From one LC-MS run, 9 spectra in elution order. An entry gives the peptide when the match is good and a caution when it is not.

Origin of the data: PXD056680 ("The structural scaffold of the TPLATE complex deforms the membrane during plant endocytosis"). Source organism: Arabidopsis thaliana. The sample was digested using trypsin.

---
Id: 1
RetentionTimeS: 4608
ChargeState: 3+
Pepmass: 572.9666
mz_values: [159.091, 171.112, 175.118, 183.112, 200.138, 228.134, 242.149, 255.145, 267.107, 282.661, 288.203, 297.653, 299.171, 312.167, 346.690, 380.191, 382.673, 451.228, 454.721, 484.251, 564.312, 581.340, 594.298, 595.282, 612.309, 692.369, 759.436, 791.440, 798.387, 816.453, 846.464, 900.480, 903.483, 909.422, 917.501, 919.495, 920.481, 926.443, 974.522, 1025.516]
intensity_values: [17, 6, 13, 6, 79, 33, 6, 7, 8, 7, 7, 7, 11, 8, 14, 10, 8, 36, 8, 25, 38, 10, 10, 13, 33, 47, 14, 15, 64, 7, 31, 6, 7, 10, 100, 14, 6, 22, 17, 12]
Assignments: [(175.118, "y1 +R"), (484.251, "y4 +ET[-18.0106]P"), (612.309, "y5 +Q"), (798.387, "y6 +W"), (926.443, "y7 +Q"), (1025.516, "y8 +V"), (267.107, "b2 +HE"), (380.191, "b3 +I"), (451.228, "b4 +A"), (564.312, "b5 +L"), (282.661, "b5^2"), (692.369, "b6 +Q"), (346.690, "b6^2"), (791.440, "b7 +V"), (919.495, "b8 +Q"), (255.145, "y2-NH3"), (594.298, "y5-H2O"), (595.282, "y5-NH3"), (297.653, "y5-H2O^2"), (909.422, "y7-NH3"), (454.721, "y7-H2O^2"), (200.138, "int(QV-CO)"), (228.134, "int(QV)"), (242.149, "int(LQ)"), (159.091, "Imm-W")]
Rank 1: HEIALQVQWQET[-18.0106]PR
Probability: 50%
Could also be: HEIALQVQWQE[-18.0106]TPR (40%)

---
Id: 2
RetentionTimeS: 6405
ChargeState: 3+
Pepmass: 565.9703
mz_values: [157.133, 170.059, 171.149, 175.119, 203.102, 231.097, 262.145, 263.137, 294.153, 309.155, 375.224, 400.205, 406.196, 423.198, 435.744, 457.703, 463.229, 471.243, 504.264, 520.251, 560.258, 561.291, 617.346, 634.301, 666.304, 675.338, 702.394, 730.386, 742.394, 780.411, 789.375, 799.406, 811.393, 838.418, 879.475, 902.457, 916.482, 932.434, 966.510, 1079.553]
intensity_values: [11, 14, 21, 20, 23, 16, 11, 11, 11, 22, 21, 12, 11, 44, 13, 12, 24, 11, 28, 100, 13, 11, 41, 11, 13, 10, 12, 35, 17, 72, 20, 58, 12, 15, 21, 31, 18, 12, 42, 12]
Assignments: [(262.145, "y2 +DK"), (375.224, "y3 +L"), (504.264, "y4 +E"), (617.346, "y5 +L"), (780.411, "y6 +Y"), (879.475, "y7 +V"), (966.510, "y8 +S"), (294.153, "b2 +H[+57.0215]V"), (423.198, "b3 +E"), (520.251, "b4 +P"), (309.155, "b5^2 +P"), (730.386, "b6 +L"), (916.482, "b8 +SV"), (1079.553, "b9 +Y"), (742.394, "y13-H2O^2"), (799.406, "b7-H2O"), (400.205, "b7-H2O^2"), (702.394, "a6"), (263.137, "int(VY)"), (406.196, "int(YLE)"), (471.243, "int(LELD)")]
Rank 1: H[+57.0215]VEPPLSVYLELDK
Probability: 40%
Could also be: [+57.0215]-HVEPPLSVYLELDK (35%)

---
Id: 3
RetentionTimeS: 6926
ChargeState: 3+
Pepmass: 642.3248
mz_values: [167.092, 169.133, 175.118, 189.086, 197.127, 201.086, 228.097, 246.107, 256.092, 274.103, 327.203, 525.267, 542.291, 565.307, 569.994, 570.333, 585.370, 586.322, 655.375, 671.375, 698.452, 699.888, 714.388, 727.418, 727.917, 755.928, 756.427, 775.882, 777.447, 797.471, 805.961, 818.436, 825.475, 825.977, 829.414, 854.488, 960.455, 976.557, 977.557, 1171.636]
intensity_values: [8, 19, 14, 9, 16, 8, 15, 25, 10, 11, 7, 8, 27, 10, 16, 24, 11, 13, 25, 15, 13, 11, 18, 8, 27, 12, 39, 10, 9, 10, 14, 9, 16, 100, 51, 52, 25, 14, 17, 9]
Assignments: [(175.118, "y1 +R"), (570.333, "y5"), (714.388, "y7 +GS"), (829.414, "y8 +D"), (960.455, "y9 +M"), (327.203, "b3 +[+57.0215]-VGL"), (542.291, "b6 +SGA"), (655.375, "b7 +L"), (818.436, "b8 +Y")]
Rank 1: [+57.0215]-VGLSGALYFMDGSPQAVR
Probability: 65%

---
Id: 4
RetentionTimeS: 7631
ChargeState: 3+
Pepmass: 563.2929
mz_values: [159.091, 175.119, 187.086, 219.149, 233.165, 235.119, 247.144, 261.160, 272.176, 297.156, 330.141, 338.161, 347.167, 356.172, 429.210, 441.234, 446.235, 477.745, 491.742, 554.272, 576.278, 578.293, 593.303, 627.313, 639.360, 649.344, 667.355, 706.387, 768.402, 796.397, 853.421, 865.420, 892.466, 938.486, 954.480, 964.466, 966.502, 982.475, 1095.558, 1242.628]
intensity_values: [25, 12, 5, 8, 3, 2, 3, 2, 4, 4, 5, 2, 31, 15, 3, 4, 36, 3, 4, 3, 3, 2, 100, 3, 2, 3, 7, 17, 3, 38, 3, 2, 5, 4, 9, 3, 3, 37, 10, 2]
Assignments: [(175.119, "y1 +R"), (347.167, "y3 +GD"), (446.235, "y4 +V"), (593.303, "y5 +F"), (297.156, "y5^2"), (706.387, "y6 +I"), (892.466, "y7 +W"), (356.172, "b3 +AFH"), (554.272, "b5 +PT"), (667.355, "b6 +L"), (796.397, "b7 +E"), (982.475, "b8 +W"), (491.742, "b8^2"), (1095.558, "b9 +I"), (1242.628, "b10 +F"), (330.141, "y3-NH3"), (429.210, "y4-NH3"), (576.278, "y5-NH3"), (338.161, "b3-H2O"), (649.344, "b6-H2O"), (964.466, "b8-H2O"), (639.360, "a6"), (768.402, "a7"), (954.480, "a8"), (219.149, "int(FV-CO)"), (233.165, "int(IF-CO)"), (235.119, "int(HP)"), (247.144, "int(FV)"), (261.160, "int(IF)"), (441.234, "int(PTLE)"), (627.313, "int(PTLEW)"), (159.091, "Imm-W")]
Rank 1: AFHPTLEWIFVGDR
Probability: 99%
Chemical formula: C81H114N20O20; Cleavages seen: 9 of 13; Residues whose order the peaks leave open: A1-H3, P4-T5, G12-D13

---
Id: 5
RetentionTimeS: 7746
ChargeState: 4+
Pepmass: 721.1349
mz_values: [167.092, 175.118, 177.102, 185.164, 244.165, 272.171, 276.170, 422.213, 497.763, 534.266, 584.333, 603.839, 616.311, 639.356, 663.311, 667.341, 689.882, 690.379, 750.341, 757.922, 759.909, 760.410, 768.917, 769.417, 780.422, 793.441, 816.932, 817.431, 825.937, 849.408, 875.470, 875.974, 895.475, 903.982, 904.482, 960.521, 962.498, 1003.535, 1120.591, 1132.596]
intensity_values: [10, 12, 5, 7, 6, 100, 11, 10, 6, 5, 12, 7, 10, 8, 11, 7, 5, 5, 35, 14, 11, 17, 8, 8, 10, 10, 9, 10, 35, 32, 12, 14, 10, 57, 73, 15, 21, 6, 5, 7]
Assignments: [(175.118, "y1 +R"), (272.171, "y2 +P"), (534.266, "y4 +FD"), (663.311, "y5 +E"), (750.341, "y6 +S"), (849.408, "y7 +V"), (962.498, "y8 +I"), (1132.596, "y10 +GI"), (639.356, "b12^2"), (689.882, "b13^2 +T"), (768.917, "b15^2 +GT"), (825.937, "b16^2 +N"), (875.470, "b17^2 +V"), (903.982, "b18^2 +G"), (960.521, "b19^2 +I"), (759.909, "b15-H2O^2"), (816.932, "b16-H2O^2"), (690.379, "b13^2 iso1"), (760.410, "b15-H2O^2 iso1"), (769.417, "b15^2 iso1"), (817.431, "b16-H2O^2 iso1"), (875.974, "b17^2 iso1"), (904.482, "b18^2 iso1")]
Rank 1: MVAHPLQ[-17.0265]PHLVATGTNVGIIVSEFDPR
Probability: 55%

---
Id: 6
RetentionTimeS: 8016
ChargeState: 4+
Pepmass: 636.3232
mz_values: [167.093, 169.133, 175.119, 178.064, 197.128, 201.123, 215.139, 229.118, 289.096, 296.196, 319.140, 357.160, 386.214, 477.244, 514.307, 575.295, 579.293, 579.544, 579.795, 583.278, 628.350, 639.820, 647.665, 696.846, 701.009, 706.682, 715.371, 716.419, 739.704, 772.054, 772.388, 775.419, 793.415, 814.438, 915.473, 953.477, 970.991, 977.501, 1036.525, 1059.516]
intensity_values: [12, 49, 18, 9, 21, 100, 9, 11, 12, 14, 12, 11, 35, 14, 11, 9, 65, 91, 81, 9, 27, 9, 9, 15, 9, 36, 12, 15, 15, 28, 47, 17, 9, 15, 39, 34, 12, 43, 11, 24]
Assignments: [(175.119, "y1 +R"), (386.214, "y3 +PN"), (514.307, "y4 +K"), (628.350, "y5 +N"), (775.419, "y6 +F"), (1036.525, "y8 +NF"), (793.415, "y12^2"), (915.473, "y14^2 +PF"), (1059.516, "y16^2 +C[+57.0215]Q"), (706.682, "y16^3"), (739.704, "y17^3 +V"), (772.054, "y18^3 +P"), (579.293, "y18^4"), (229.118, "b2 +DI"), (970.991, "y15-NH3^2"), (201.123, "a2"), (357.160, "int(PVC[+57.0215])"), (579.544, "y18^4 iso1"), (579.795, "y18^4 iso2"), (772.388, "y18^3 iso1")]
Rank 1: DIPVC[+57.0215]QPFH[+57.0215]LELNFFNKPNR
Probability: 60%
Could also be: DIPVC[+57.0215]QPFHLE[+57.0215]LNFFNKPNR (10%)

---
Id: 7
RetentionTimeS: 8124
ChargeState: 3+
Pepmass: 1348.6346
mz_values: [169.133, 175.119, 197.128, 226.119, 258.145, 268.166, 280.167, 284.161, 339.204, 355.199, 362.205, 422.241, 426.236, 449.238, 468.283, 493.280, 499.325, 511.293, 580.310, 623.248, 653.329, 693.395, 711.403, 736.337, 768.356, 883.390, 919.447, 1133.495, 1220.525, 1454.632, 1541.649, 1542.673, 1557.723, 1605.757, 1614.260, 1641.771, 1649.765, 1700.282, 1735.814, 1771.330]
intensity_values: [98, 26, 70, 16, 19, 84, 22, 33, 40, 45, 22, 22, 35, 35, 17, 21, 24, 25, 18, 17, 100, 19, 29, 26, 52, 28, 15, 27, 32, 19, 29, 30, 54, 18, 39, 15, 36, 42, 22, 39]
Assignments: -
Rank 1: none found

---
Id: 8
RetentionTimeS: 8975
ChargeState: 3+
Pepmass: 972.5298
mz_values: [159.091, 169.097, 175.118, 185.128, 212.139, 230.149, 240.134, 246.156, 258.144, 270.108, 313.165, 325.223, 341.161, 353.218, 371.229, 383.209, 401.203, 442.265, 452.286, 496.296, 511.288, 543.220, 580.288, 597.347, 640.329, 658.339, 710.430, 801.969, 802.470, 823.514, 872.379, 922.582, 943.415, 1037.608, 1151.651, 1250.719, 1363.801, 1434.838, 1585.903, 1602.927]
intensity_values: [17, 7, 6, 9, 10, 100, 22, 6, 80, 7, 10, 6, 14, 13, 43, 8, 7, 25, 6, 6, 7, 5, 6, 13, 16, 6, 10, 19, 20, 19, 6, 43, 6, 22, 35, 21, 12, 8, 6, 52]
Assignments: [(175.118, "y1 +R"), (246.156, "y2 +A"), (496.296, "y4 +LH"), (597.347, "y5 +T"), (710.430, "y6 +L"), (823.514, "y7 +L"), (922.582, "y8 +V"), (1037.608, "y9 +D"), (1151.651, "y10 +N"), (1250.719, "y11 +V"), (1363.801, "y12 +L"), (1434.838, "y13 +A"), (1602.927, "y15 +PA"), (801.969, "y15^2"), (258.144, "b2 +[+57.0215]-SI"), (371.229, "b3 +I"), (442.265, "b4 +A"), (658.339, "b6 +SE"), (1585.903, "y15-NH3"), (240.134, "b2-H2O"), (353.218, "b3-H2O"), (511.288, "b5-H2O"), (640.329, "b6-H2O"), (230.149, "a2"), (169.097, "int(PA)"), (185.128, "int(IA)"), (270.108, "int(DPG)"), (341.161, "int(PGW)"), (401.203, "int(IASE)"), (452.286, "int(PAALV)"), (580.288, "int(PGWPAA)"), (159.091, "Imm-W"), (802.470, "y15^2 iso1")]
Rank 1: [+57.0215]-SIIASELSDPGWPAALVNDVLLTLHAR
Probability: 75%

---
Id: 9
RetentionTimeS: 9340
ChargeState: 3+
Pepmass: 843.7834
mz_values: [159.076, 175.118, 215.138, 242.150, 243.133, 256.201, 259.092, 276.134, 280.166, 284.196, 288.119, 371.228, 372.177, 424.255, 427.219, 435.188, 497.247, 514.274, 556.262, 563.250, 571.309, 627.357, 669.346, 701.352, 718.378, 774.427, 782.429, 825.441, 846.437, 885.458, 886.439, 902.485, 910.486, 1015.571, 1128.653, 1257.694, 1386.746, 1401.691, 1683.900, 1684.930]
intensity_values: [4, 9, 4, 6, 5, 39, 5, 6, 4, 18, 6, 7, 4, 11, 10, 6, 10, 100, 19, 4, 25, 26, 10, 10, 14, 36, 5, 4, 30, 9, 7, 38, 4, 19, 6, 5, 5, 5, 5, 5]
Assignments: [(175.118, "y1 +R"), (514.274, "y4 +PQN"), (627.357, "y5 +L"), (774.427, "y6 +F"), (902.485, "y7 +Q"), (1015.571, "y8 +I"), (1128.653, "y9 +L"), (1257.694, "y10 +E"), (1386.746, "y11 +E"), (1683.900, "y14 +PSL"), (284.196, "b2 +[+57.0215]-LL"), (371.228, "b3 +S"), (571.309, "b5 +AE"), (718.378, "b6 +F"), (846.437, "b7 +Q"), (1401.691, "b12"), (497.247, "y4-NH3"), (885.458, "y7-NH3"), (424.255, "b4-H2O"), (256.201, "a2"), (159.076, "int(SA)"), (215.138, "int(LE-CO)"), (242.150, "int(IQ)"), (243.133, "int(LE)"), (259.092, "int(EE)"), (276.134, "int(FQ)"), (288.119, "int(SAE)"), (372.177, "int(LEE)"), (427.219, "int(PSLE)"), (435.188, "int(SAEF)"), (556.262, "int(PSLEE)"), (669.346, "int(PSLEEL)")]
Rank 1: [+57.0215]-LLSAEFQPSLEELIQFLPQNR
Probability: 70%